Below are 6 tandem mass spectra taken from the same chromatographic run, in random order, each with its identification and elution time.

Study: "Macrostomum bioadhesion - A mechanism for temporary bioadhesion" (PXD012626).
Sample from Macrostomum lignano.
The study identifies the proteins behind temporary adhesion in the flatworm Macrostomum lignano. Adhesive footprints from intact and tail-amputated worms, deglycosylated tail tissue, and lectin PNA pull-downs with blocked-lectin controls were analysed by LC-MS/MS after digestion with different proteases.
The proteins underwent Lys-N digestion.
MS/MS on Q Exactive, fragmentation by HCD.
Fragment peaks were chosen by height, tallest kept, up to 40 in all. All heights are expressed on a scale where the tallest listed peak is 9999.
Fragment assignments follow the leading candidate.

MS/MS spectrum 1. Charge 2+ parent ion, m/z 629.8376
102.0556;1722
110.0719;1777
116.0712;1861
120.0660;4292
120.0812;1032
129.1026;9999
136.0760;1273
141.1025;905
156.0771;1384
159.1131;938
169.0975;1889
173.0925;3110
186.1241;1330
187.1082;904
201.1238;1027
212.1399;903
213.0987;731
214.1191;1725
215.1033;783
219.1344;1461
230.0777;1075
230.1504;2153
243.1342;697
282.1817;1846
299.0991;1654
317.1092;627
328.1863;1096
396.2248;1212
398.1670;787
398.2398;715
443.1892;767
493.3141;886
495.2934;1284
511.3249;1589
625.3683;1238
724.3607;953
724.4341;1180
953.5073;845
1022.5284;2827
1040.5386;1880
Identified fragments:
120.07 → y1
219.13 → y2
230.15 → b2
398.24 → b4
511.32 → b5
625.37 → b6
724.43 → b7
953.51 → b9
1040.54 → b10
102.06 → y1-H2O
201.12 → y2-H2O
212.14 → b2-H2O
493.31 → b5-H2O
1022.53 → b10-H2O
282.18 → internal PAI
299.10 → internal NDS-H2O
317.11 → internal NDS
396.22 → internal PAIN
443.19 → internal NVND
495.29 → internal PAINV
Candidate sequences: {"KTPAINVNDSVT": "confident"}
RT: 28.5 min

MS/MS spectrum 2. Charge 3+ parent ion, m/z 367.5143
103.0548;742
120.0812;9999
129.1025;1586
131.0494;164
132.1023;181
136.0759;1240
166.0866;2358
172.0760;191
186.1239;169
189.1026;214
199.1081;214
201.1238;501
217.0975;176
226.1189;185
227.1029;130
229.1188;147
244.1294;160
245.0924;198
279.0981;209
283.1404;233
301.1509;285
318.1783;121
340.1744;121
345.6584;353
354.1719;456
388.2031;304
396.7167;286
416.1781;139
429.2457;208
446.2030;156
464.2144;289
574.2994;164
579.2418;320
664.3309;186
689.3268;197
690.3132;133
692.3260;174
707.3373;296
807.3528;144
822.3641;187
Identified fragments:
166.09 → y1
244.13 → b2
301.15 → b3
429.25 → b4
707.34 → b6
354.17 → b6^2
226.12 → b2-H2O
227.10 → b2-NH3
283.14 → b3-H2O
574.30 → b5-H2O
689.33 → b6-H2O
690.31 → b6-NH3
345.66 → b6-NH3^2
186.12 → internal GK
201.12 → internal DL-CO
229.12 → internal DL
279.10 → internal YD
464.21 → internal DGKY
120.08 → F immonium
136.08 → Y immonium
Candidate sequences: {"KDGKYDLDF": "confident"}
RT: 34.3 min

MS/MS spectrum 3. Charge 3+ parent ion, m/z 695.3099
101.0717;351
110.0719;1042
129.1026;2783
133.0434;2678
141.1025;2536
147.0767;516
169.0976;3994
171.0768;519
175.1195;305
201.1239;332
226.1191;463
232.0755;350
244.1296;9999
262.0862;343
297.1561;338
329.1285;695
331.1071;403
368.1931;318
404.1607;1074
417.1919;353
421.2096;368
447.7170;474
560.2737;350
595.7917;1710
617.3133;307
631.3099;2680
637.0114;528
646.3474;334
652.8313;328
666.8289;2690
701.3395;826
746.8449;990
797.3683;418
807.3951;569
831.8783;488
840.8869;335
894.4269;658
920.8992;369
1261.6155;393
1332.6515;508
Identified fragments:
147.08 → y2
244.13 → y3
404.16 → y4
417.19 → b3
807.40 → b7
894.43 → b8
447.72 → b8^2
560.27 → b11^2
595.79 → b12^2
1261.62 → b13
631.31 → b13^2
1332.65 → b14
666.83 → b14^2
746.84 → b15^2
797.37 → b16^2
840.89 → b17^2
920.90 → b18^2
226.12 → y3-H2O
831.88 → b17-H2O^2
141.10 → internal PA-CO
169.10 → internal PA
232.08 → internal AC[Carbamidomethyl]
262.09 → internal C[Carbamidomethyl]T
297.16 → internal PAGA
329.13 → internal C[Carbamidomethyl]PA
368.19 → internal PAGAA
101.07 → Q immonium
110.07 → H immonium
133.04 → C(cam) immonium
Candidate sequences: {"KC[Carbamidomethyl]QPGHVSPAGAAAC[Carbamidomethyl]TSC[Carbamidomethyl]PAG": "confident"}
RT: 20.6 min

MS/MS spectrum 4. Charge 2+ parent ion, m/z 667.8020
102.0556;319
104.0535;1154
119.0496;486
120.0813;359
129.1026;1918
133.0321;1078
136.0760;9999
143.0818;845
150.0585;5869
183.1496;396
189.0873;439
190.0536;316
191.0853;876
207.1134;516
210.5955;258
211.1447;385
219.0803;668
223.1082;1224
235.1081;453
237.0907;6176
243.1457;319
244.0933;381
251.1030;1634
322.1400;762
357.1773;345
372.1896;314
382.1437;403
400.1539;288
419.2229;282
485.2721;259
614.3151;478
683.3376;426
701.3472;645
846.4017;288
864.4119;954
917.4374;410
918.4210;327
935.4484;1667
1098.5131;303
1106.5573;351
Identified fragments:
150.06 → y1
237.09 → y2
400.15 → y3
243.15 → b2
372.19 → b3
485.27 → b4
614.32 → b5
701.35 → b6
864.41 → b7
935.45 → b8
1098.51 → b9
219.08 → y2-H2O
382.14 → y3-H2O
683.34 → b6-H2O
846.40 → b7-H2O
917.44 → b8-H2O
918.42 → b8-NH3
207.11 → internal YA-CO
223.11 → internal SY-CO
235.11 → internal YA
244.09 → internal NE
251.10 → internal SY
322.14 → internal SYA
357.18 → internal NEL
102.06 → E immonium
104.05 → M immonium
136.08 → Y immonium
Candidate sequences: {"KNELESYAYSM": "confident"}
RT: 39.6 min

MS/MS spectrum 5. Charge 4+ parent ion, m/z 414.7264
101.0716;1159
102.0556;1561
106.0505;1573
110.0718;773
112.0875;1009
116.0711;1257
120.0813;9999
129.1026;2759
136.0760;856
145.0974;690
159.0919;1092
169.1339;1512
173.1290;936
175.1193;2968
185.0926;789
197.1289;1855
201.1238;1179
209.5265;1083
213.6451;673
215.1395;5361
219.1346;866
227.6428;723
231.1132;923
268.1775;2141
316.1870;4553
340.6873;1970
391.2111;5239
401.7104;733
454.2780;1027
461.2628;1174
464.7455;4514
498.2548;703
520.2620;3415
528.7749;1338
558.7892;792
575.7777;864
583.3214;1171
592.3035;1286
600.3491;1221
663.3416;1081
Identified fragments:
175.12 → y1
340.69 → y5^2
391.21 → y6^2
464.75 → y7^2
528.77 → y8^2
600.35 → b5
663.34 → b11^2
461.26 → y3-NH3
592.30 → y4-NH3
520.26 → y8-NH3^2
268.18 → b2-NH3
454.28 → b4-NH3
227.64 → b4-NH3^2
583.32 → b5-NH3
101.07 → Q immonium
102.06 → E immonium
112.09 → R-NH3 immonium
120.08 → F immonium
Candidate sequences: {"KRVSEQFTAMFRR": "confident"}
RT: 30.1 min

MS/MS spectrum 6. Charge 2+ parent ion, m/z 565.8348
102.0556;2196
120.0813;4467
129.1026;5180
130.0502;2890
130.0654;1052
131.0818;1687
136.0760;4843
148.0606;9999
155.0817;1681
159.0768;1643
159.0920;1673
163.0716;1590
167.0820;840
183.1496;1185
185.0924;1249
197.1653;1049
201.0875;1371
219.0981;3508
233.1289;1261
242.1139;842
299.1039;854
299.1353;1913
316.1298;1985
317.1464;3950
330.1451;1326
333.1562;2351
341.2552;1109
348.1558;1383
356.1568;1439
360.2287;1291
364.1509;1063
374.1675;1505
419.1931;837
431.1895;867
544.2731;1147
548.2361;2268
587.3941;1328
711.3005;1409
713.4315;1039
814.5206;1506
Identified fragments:
163.07 → y2
317.15 → y4
374.17 → y5
431.19 → y6
544.27 → y7
341.26 → b3
587.39 → b5
814.52 → b8
299.14 → y4-H2O
356.16 → y5-H2O
242.11 → internal PGS
360.23 → internal VIF
120.08 → F immonium
Candidate sequences: {"KVIFVLGGPGSG": "confident"}
Probable co-eluting peptide: PSYAEYLSAE [z=2] - y1 148.06, b2 185.09, y2 219.10, b3 348.16, b4 419.19, b5 548.24, b6 711.30
RT: 41.7 min